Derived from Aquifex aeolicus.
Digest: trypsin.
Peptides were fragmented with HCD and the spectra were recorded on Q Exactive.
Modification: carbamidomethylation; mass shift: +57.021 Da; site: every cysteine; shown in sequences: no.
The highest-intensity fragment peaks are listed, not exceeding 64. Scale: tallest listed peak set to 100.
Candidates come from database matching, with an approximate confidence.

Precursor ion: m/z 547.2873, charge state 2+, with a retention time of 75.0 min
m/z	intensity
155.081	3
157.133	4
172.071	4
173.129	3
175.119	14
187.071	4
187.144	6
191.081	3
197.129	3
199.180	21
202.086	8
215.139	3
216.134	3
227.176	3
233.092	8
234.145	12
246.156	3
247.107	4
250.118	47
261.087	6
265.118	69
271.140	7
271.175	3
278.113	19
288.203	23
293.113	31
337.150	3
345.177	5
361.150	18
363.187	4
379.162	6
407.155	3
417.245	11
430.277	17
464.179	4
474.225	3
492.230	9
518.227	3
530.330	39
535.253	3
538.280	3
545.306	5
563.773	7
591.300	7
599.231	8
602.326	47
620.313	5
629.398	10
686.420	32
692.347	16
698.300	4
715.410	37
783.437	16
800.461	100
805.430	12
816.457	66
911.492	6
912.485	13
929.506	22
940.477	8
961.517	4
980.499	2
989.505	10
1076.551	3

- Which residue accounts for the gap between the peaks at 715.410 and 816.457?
  The spacing of 101.047 matches threonine (T), whose residue mass is 101.048.

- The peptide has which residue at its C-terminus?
  Arginine (R)

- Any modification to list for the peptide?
  The answer is no.

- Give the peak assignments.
  175.12 [y1 +R], 246.16 [y2 +A], 430.28 [y4 +AI], 545.31 [y5 +D], 602.33 [y6 +G], 715.41 [y7 +I], 816.46 [y8 +T], 278.11 [b2 +NY], 379.16 [b3 +T], 961.52 [y9-H2O], 261.09 [b2-NH3], 361.15 [b3-H2O], 250.12 [a2], 538.28 [parent-H2O++]

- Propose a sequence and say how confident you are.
  NYTIGDAIAR (0.98)
Probable co-eluting peptide: YENGVLEIR/2 at m/z 546.79, with 288.20 [y2], 293.11 [b2], 407.16 [b3], 417.25 [y3], 464.18 [b4], 530.33 [y4], 629.40 [y5], 686.42 [y6], 800.46 [y7], 929.51 [y8]